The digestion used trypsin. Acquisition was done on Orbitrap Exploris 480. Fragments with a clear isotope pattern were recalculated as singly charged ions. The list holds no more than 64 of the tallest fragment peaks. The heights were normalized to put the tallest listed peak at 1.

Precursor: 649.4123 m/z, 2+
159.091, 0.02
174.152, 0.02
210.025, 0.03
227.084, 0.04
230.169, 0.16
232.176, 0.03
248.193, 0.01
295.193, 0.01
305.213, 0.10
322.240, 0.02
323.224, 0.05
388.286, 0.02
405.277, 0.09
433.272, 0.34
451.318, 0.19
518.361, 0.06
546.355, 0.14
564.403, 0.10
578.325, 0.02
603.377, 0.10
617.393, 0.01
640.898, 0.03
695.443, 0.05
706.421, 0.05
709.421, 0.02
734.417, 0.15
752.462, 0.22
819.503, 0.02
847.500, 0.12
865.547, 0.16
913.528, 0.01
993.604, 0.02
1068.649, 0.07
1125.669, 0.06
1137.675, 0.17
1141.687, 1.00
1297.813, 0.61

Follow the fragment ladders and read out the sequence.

The precursor ion (m/z 649.4123, charge 2+) has a neutral mass of 1296.810 Da.

y ladder from the C-terminus, baseline water + proton = 19.018:
y1 451.318: +432.300 = K(+304.21)
y2 564.403: +113.085 = L/I
y3 695.443: +131.040 = M
y4 752.462: +57.019 = G
y5 865.547: +113.085 = L/I
From the final y ion to the full peptide (MH+): 432.27 = perhaps Q, or A + G, after taking off the terminal +304.21 (order unknown)

b series read N-terminus first; origin at a proton (1.007):
b 433.272: +432.265 = perhaps Q, or A + G, after taking off the terminal +304.21 (order unknown)
b 546.355: +113.083 = L/I
b 603.377: +57.022 = G
b 734.417: +131.040 = M
b 847.500: +113.083 = L/I
Subtract the last b ion from the whole peptide (MH+, less water): 432.31 = K(+304.21)

Together the steps give (432.265 Da)LGMLK[+304.2071], with each open stretch written as its mass. L is written for L/I.

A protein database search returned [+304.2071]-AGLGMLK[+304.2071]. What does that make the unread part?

432.265 = [+304.2071]-AG (calculated 432.266)
Total: 1296.808 Da calculated, 1296.810 Da from the precursor.

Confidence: probable, 95%
Marked peaks: 305.213 is cleaved tag, 405.277 is a2, 433.272 is b2, 451.318 is y1, 518.361 is a3, 546.355 is b3, 564.403 is y2, 603.377 is b4, 640.898 is precursor-NH3++, 695.443 is y3, 706.421 is a5, 734.417 is b5, 752.462 is y4, 819.503 is a6, 847.500 is b6, 865.547 is y5, 1297.813 is precursor